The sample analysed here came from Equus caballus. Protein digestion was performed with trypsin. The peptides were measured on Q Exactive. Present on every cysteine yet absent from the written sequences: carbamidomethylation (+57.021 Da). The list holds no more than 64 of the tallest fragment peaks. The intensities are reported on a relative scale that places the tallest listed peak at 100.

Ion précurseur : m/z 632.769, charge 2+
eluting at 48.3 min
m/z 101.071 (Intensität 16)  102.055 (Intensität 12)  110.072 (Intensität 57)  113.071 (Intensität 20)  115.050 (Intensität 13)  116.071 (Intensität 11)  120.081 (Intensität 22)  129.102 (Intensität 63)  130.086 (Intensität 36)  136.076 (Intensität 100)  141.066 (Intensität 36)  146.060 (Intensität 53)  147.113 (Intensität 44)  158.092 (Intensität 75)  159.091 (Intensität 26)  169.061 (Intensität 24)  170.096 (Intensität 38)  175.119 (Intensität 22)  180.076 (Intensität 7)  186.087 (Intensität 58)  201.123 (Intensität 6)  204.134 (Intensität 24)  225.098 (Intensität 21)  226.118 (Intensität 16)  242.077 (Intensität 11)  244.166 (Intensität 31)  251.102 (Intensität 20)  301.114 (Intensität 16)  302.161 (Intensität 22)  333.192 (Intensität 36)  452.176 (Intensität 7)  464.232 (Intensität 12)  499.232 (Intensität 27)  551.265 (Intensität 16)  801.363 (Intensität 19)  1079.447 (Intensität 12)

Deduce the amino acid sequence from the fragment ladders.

The precursor at m/z 632.769 with charge 2+ has a neutral mass of 1263.523 Da.

y ladder, starting at 19.018 for water plus a proton, read from the C-terminus:
y1 147.113: +128.095 = K
y2 333.192: +186.079 = W
y3 464.232: +131.040 = M
y4 551.265: +87.033 = S
y6 801.363: +250.098 = possibly S + Y
y8 1079.447: +278.084 = possibly D + Y, or M + M(+15.99)
The whole peptide (MH+) lies 185.08 above the last y ion, matching possibly A + N, or G + Q

With a proton (1.007) as the starting point, the b ladder from the N-terminus reads:
b2 186.087: +185.080 = possibly A + N, or G + Q
b3 301.114: +115.027 = D

Given the precursor mass, the b ion at 301.114 and the y ion at 801.363 break bonds that are 163.06 apart: Y

From these steps alone: [185.080]DY[250.098]SMWK.

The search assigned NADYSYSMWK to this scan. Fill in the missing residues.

- NA: calculated 185.080, observed 185.080
- SY: calculated 250.095, observed 250.098
The peptide's calculated mass is 1263.523 Da.

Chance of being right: 0.99
Labelled peaks:
- 129.102: y1-H2O
- 130.086: y1-NH3
- 136.076: immonium Y
- 147.113: y1
- 158.092: a2
- 159.091: immonium W
- 169.061: b2-NH3
- 186.087: b2
- 251.102: internal-YS
- 301.114: b3
- 333.192: y2
- 464.232: y3
- 551.265: y4
- 801.363: y6
- 1079.447: y8